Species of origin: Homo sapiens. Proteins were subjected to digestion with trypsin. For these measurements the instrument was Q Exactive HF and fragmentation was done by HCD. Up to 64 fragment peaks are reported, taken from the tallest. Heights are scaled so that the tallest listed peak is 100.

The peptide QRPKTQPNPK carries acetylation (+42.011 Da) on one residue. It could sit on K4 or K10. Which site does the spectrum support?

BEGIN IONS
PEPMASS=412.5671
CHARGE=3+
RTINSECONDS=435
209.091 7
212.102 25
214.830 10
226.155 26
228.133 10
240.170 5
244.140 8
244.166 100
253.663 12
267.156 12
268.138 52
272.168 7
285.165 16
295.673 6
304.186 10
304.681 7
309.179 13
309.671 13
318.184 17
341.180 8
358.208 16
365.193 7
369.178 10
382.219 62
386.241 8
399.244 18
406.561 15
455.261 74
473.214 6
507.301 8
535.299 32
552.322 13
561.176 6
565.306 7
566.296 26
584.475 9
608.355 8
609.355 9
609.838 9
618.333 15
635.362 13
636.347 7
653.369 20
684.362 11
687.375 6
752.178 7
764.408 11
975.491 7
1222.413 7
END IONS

The position is K4, as in QRPK(+42.01)TQPNPK. The modification must be on K4, not on K10, to fit y2 at 244.166, y4 at 455.261 and b5 at 653.369.

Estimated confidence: 0.99
What each peak is:
* 212.102 = PN internal
* 226.155 = y2-18
* 228.133 = y4^2
* 244.166 = y2
* 267.156 = b2-18
* 268.138 = b2-17
* 285.165 = b2
* 318.184 = b5-18^2
* 341.180 = y3-17
* 358.208 = y3
* 365.193 = b3-17
* 382.219 = b3
* 406.561 = parent-18^3
* 455.261 = y4
* 535.299 = b4-17
* 552.322 = b4
* 566.296 = y5-17
* 635.362 = b5-18
* 636.347 = b5-17
* 653.369 = b5
* 684.362 = y6
* 764.408 = b6-17
* 975.491 = b8-17